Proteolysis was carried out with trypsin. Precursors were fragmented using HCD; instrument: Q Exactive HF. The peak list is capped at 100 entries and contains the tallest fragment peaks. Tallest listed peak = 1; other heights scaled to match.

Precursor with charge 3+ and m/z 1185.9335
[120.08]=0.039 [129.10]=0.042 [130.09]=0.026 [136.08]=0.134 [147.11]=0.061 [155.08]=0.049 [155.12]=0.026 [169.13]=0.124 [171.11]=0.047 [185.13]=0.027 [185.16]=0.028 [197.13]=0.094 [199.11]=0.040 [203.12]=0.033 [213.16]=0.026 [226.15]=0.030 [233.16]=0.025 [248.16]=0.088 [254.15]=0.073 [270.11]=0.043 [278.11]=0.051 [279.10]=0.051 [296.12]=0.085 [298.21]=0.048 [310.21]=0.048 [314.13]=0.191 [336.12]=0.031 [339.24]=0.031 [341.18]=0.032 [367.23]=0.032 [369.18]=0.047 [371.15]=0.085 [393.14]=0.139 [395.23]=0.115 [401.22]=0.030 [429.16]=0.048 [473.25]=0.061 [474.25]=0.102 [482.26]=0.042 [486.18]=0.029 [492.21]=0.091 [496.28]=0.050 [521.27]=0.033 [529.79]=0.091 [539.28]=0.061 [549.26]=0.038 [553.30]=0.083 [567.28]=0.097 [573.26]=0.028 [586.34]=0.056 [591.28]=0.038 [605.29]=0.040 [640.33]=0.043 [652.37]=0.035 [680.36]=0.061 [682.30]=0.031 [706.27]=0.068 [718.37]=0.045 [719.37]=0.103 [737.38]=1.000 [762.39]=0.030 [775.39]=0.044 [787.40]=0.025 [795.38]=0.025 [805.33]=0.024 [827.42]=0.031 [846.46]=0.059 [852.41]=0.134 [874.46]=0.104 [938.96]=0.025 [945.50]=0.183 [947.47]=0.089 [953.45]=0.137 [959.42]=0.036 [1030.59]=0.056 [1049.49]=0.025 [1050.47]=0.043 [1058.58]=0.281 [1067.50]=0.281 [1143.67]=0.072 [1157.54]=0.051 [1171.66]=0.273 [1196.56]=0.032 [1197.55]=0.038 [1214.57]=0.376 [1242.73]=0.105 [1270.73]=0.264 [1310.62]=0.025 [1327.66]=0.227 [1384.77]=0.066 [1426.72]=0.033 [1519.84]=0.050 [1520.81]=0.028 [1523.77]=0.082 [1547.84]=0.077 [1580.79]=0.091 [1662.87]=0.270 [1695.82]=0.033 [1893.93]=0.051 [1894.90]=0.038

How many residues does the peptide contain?
Residue count: 34.

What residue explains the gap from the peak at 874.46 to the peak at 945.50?
A gap of 71.04 fits alanine (A), residue mass 71.04.

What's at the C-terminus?
K (lysine).

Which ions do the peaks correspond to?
[(120.08, "Imm-F"), (129.10, "y1-H2O"), (130.09, "y1-NH3"), (136.08, "Imm-Y"), (147.11, "y1"), (155.08, "int GP"), (169.13, "int PV-CO"), (171.11, "int VA"), (185.13, "int AL"), (185.16, "int LV-CO"), (197.13, "int PV"), (199.11, "int PT"), (203.12, "a2"), (213.16, "int LV"), (248.16, "y2"), (254.15, "int GPV"), (270.11, "int DGP"), (278.11, "int GGY"), (279.10, "int YD"), (296.12, "int DPT-H2O"), (298.21, "int ALL"), (310.21, "int PVL"), (314.13, "int DPT"), (336.12, "int GYD"), (367.23, "int GPVL"), (369.18, "int DGPV"), (371.15, "int PTDG"), (393.14, "int GGYD"), (395.23, "y3"), (401.22, "int PFGV"), (429.16, "int DPTD"), (473.25, "b9 2+"), (474.25, "b4"), (496.28, "y4"), (529.79, "b10 2+"), (553.30, "y5"), (567.28, "int PTDGPV"), (586.34, "b11 2+"), (591.28, "int PSGTFT"), (640.33, "y6"), (718.37, "b6"), (719.37, "y7-H2O"), (737.38, "y7"), (762.39, "y14 2+"), (775.39, "b7"), (852.41, "y8"), (874.46, "b8"), (945.50, "b9"), (947.47, "y18 2+"), (953.45, "y9"), (1030.59, "a10"), (1049.49, "y10-H2O"), (1050.47, "y10-NH3"), (1058.58, "b10"), (1067.50, "y10"), (1143.67, "a11"), (1171.66, "b11"), (1196.56, "y11-H2O"), (1197.55, "y11-NH3"), (1214.57, "y11"), (1242.73, "a12"), (1270.73, "b12"), (1310.62, "y12-NH3"), (1384.77, "b14"), (1426.72, "y13"), (1519.84, "a15"), (1523.77, "y14"), (1547.84, "b15"), (1580.79, "y15"), (1662.87, "b16"), (1695.82, "y16"), (1893.93, "y18")]

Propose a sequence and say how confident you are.
VMSRPFGVALLVGGYDPTDGPVLFNTDPSGTFTK [99%]

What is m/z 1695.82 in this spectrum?
Identity of m/z 1695.82: y16 - the last 16 residues (DGPVLFNTDPSGTFTK), charge 1+.